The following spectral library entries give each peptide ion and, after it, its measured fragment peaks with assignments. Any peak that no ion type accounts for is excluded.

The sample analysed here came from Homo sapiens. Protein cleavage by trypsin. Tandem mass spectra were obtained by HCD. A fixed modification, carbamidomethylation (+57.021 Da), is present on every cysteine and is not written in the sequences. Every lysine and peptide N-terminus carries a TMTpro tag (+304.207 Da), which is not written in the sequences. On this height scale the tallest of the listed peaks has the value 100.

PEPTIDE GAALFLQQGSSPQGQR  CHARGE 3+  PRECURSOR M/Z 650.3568
120.081;100 [F immonium]|175.119;22 [y1]|186.087;4 [int QG]|226.118;7 [int PQ]|233.165;6 [int LF-CO]|
242.150;8 [int LQ]|257.124;5 [int QQ]|261.160;4 [int LF]|293.159;4 [y5++]|305.215;9 [tag ion]|
360.199;8 [y3]|433.275;14 [b2]|476.317;5 [a3]|504.311;49 [b3]|568.283;9 [y5-NH3]|
585.309;26 [y5]|589.400;8 [a4]|617.395;98 [b4]|672.340;13 [y6]|736.468;10 [a5]|
759.373;11 [y7]|764.463;64 [b5]|816.394;45 [y8]|877.547;11 [b6]|926.446;5 [y9-H2O]|
927.432;12 [y9-NH3]|944.453;24 [y9]|1055.487;9 [y10-NH3]|1056.487;10 [y10-NH3 M+1]|1072.510;10 [y10]|
1073.513;12 [y10 M+1]
Match probability: 99%

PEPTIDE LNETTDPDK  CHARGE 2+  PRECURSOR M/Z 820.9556
244.092;2 [int NE]|305.215;16 [tag ion]|390.304;11 [a1]|418.299;22 [b1]|451.320;31 [y1]|
504.351;2 [a2]|532.341;10 [b2]|566.346;2 [y2]|633.388;5 [a3]|645.389;2 [y3-H2O]|
661.384;16 [b3]|663.399;100 [y3]|734.433;3 [a4]|762.431;10 [b4]|778.426;8 [y4]|
811.946;4 [p-H2O++]|812.442;4 [p-NH3++]|845.473;2 [b5-H2O]|863.480;6 [b5]|879.473;5 [y5]|
960.499;5 [b6-H2O]|961.477;3 [b6-NH3]|978.505;60 [b6]|1109.558;2 [y7]|1190.584;9 [b8]|
1206.582;1 [y8-NH3]|1223.602;5 [y8]
Match probability: 99%

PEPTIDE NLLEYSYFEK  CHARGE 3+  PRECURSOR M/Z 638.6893
120.081;44 [F immonium]|136.075;100 [Y immonium]|243.134;3 [int LE]|305.215;16 [tag ion]|419.260;13 [b1]|
451.321;50 [y1]|504.350;5 [a2]|532.343;35 [b2]|580.364;32 [y2]|645.427;29 [b3]|
727.432;20 [y3]|774.470;45 [b4]|890.495;3 [y4]|937.530;6 [b5]|977.530;3 [y5]|
1006.554;17 [b6-H2O]|1024.568;6 [b6]
Match probability: 99%

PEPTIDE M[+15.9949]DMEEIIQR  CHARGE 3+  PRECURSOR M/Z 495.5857
158.092;6 [y1-NH3]|175.119;30 [y1]|286.151;15 [y2-NH3]|303.177;21 [y2]|305.215;22 [tag ion]|
399.235;5 [y3-NH3]|416.261;35 [y3]|452.251;20 [b1]|503.279;39 [b2-CH4SO]|529.344;32 [y4]|
567.277;100 [b2]|634.318;5 [b3-CH4SO]|640.377;8 [y5-H2O]|658.386;39 [y5]|698.317;13 [b3]|
769.416;12 [y6-H2O]|787.428;35 [y6]|827.360;9 [b4]|956.404;6 [b5]
Match probability: 99%